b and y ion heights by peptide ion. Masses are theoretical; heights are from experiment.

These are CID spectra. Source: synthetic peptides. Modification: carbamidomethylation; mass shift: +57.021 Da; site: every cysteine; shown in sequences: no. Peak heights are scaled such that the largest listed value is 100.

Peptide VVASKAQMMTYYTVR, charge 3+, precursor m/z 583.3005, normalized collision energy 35
(175.119,1) y1
(188.121,1) y3^2
(199.144,6) b2
(243.158,1) b5^2
(270.181,1) b3
(274.187,1) y2
(342.706,1) b7^2
(351.184,1) y5^2
(357.213,1) b4
(375.235,2) y3
(401.708,2) y6^2
(408.226,1) b8^2
(467.229,1) y7^2
(473.746,3) b9^2
(485.308,1) b5
(524.270,3) b10^2
(532.749,1) y8^2
(538.298,7) y4
(556.345,2) b6
(596.778,3) y9^2
(605.802,1) b11^2
(632.297,1) y10^2
(684.404,1) b7
(687.333,1) b12^2
(696.344,2) y11^2
(701.362,6) y5
(737.857,1) b13^2
(739.860,5) y12^2
(775.379,100) y13^2
(787.391,1) b14^2
(802.409,6) y6
(815.444,3) b8
(824.913,5) y14^2
(933.450,1) y7
(946.485,1) b9
(1047.533,1) b10
(1064.490,1) y8
(1210.596,1) b11
(1263.586,1) y10

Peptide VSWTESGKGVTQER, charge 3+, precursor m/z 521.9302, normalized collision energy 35
(152.584,1) y2^2
(175.119,1) y1
(187.108,11) b2
(216.614,1) y3^2
(267.138,1) y4^2
(304.162,1) y2
(316.672,1) y5^2
(345.182,1) y6^2
(373.187,1) b3
(409.230,1) y7^2
(432.220,2) y3
(437.741,4) y8^2
(438.217,4) b8^2
(466.727,1) b9^2
(474.235,3) b4
(481.257,8) y9^2
(516.261,1) b10^2
(533.268,10) y4
(545.778,12) y10^2
(566.785,1) b11^2
(603.277,2) b5
(632.336,1) y5
(689.341,100) y12^2
(689.358,100) y6
(690.309,91) b6
(732.857,60) y13^2
(747.331,1) b7
(817.453,1) y7
(874.474,1) y8
(875.426,1) b8
(932.447,2) b9
(961.506,1) y9
(1031.516,1) b10
(1132.563,1) b11
(1191.596,1) y11

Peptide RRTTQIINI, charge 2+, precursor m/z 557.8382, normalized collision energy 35
(246.145,19) y2
(258.156,1) b4^2
(313.210,19) b2
(322.185,22) b5^2
(359.229,6) y3
(378.727,54) b6^2
(414.257,3) b3
(435.269,86) b7^2
(472.313,4) y4
(492.291,100) b8^2
(515.305,2) b4
(600.372,2) y5
(643.363,6) b5
(701.419,1) y6
(756.448,7) b6
(869.532,8) b7
(958.568,6) y8
(983.574,3) b8

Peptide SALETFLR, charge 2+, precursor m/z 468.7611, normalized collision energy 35
(159.076,17) b2
(175.119,7) y1
(272.160,24) b3
(288.203,10) y2
(333.184,1) y5^2
(389.727,100) y6^2
(401.203,29) b4
(425.245,2) y7^2
(435.271,21) y3
(502.251,10) b5
(536.319,62) y4
(649.319,4) b6
(665.362,70) y5
(762.403,8) b7
(778.446,71) y6
(849.483,1) y7

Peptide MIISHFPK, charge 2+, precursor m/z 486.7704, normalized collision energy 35
(147.113,1) y1
(244.166,7) y2
(245.132,24) b2
(264.650,1) y4^2
(308.166,1) y5^2
(358.216,3) b3
(364.708,16) y6^2
(391.234,11) y3
(413.718,1) b7^2
(421.250,10) y7^2
(445.248,1) b4
(528.293,4) y4
(582.307,5) b5
(615.325,28) y5
(728.409,100) y6
(729.375,32) b6
(826.428,2) b7
(841.493,9) y7